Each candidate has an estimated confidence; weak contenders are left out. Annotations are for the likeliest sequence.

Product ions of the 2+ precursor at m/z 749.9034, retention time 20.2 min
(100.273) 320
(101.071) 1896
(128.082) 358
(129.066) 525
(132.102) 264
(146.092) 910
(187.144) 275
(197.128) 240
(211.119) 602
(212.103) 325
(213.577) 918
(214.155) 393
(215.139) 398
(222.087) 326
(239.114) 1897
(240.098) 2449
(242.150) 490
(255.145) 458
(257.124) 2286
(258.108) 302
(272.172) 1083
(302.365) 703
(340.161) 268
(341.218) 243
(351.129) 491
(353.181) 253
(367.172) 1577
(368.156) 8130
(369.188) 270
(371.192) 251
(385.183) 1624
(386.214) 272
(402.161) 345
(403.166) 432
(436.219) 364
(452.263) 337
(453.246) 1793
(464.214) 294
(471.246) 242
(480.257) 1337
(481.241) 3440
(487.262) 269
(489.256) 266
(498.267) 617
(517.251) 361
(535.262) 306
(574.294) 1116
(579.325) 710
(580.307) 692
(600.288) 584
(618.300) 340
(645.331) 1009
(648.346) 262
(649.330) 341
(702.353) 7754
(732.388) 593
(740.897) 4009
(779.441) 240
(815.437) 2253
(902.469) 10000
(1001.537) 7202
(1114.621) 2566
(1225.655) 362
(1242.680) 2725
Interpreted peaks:
y2+ +PR: 272.172
y3+ +N: 386.214
y4+ +T: 487.262
y5+ +S: 574.294
y6+ +A: 645.331
y7+ +G: 702.353
y8+ +I: 815.437
y9+ +S: 902.469
y10+ +V: 1001.537
y11+ +I: 1114.621
y12+ +Q: 1242.680
b2+ +QQ: 257.124
b3+ +Q: 385.183
b4+ +I: 498.267
y2-NH3+: 255.145
y3-NH3+: 369.188
y12-NH3+: 1225.655
b2-H2O+: 239.114
b2-NH3+: 240.098
b3-H2O+: 367.172
b3-NH3+: 368.156
b4-H2O+: 480.257
b4-NH3+: 481.241
b5-H2O+: 579.325
b5-NH3+: 580.307
b7-H2O+: 779.441
a1+: 101.071
parent-H2O++: 740.897
int. GA: 129.066
int. NP: 212.103
int. QI-CO: 214.155
int. QI: 242.150
int. QIV: 341.218
Top candidate: QQQIVSIGASTNPR
Estimated confidence: secure
Calculated monoisotopic mass: 1497.7900 Da; Precursor error: +1.5 ppm; Intensity explained: 84%; Cleavages seen: 11 of 13; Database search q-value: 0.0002; Protein: LPS-assembly lipoprotein LptE (lptE, A0A2S6EZ63); Observed mass: 1497.792 Da; Termini: one end was not made by the enzyme; Order taken from the database: P13-R14

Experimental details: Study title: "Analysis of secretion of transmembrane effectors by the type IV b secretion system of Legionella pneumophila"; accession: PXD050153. Taxon: Legionella pneumophila. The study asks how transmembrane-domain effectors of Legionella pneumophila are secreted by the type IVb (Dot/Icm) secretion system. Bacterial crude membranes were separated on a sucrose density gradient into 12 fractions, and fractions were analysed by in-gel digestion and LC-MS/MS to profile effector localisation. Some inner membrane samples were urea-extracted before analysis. The digestion used trypsin. Note that the data were acquired on Q Exactive with HCD fragmentation.